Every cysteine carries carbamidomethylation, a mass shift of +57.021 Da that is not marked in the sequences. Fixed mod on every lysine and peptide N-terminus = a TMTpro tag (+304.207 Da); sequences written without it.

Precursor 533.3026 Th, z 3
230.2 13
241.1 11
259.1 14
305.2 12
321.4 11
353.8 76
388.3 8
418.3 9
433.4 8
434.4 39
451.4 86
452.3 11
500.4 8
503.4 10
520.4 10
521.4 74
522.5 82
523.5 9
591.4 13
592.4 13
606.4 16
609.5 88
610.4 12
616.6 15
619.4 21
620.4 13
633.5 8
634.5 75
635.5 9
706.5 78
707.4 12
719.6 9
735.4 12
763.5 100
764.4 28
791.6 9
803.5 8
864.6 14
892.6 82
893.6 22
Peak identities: y1+ (451.4), y2+ (522.5), y3+ (609.5), y4+ (706.5), y4++ (353.8), y5++ (418.3), b1+ (434.4), b2+ (521.4), b3+ (634.5), b4+ (763.5), b5+ (892.6), y1-H2O+ (433.4), b2-H2O+ (503.4), b3-H2O+ (616.6), a3+ (606.4), y1+ M+1 (452.3), y2+ M+1 (523.5), y3+ M+1 (610.4), b3+ M+1 (635.5), y4+ M+1 (707.4), b4+ M+1 (764.4), b5+ M+1 (893.6)
Putative peptide: ESIEEPSAK (very strong)
PTMs: only the fixed ones; Elemental formula: C57[13C]14H118N12[15N]4O24; Precursor mass error: +0.2 ppm; Explained intensity: 82%; Source protein: U5 small nuclear ribonucleoprotein 200 kDa helicase (SNRNP200, O75643); Protein positions: 1050-1058; Neutral mass: 1596.886 Da

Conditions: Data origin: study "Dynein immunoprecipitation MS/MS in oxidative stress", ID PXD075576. This one is from Homo sapiens. Proteins were cut into peptides with trypsin. Fragmentation was carried out by HCD, with Orbitrap Eclipse as the instrument. Fragment m/z values are accurate only to about 0.5.